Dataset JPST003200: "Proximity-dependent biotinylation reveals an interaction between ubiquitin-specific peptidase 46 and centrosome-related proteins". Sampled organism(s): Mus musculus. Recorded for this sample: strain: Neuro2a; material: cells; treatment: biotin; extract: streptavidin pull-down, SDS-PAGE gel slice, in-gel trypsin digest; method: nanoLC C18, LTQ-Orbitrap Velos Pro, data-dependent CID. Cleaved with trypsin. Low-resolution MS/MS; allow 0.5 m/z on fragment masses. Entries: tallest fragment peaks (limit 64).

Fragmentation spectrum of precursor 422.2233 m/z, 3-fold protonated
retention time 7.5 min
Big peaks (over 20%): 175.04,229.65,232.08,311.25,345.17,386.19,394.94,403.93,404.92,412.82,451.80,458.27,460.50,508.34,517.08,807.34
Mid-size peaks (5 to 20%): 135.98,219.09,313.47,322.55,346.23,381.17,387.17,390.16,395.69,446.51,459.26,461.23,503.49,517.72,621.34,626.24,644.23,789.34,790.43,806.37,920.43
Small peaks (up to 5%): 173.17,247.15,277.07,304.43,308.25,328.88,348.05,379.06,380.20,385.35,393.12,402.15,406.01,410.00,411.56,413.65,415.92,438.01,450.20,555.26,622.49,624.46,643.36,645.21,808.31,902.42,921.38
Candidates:
* Q(deam)KADEAYLIGR [probable, 95%]
PTMs: deamidation on Q1
Formula: C55H89N15O19
Intensity explained: 67%
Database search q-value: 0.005
Stretches of unproven order: Q1-A6
Explained peaks:
mz,ion
135.98,imm(Y)
173.17,y3++
175.04,y1
229.65,y4++
232.08,y2
311.25,y5++
322.55,b6++
345.17,y3
403.93,b7++
451.80,b8-H2O++
458.27,y4
459.26,y4 iso1
460.50,b8++
508.34,b9-H2O++
517.08,b9++
555.26,b5-H2O
621.34,y5
622.49,y5 iso1
626.24,b6-H2O
644.23,b6
645.21,b6 iso1
789.34,b7-H2O
790.43,b7-H2O iso1
807.34,b7
808.31,b7 iso1
902.42,b8-H2O
920.43,b8
921.38,b8 iso1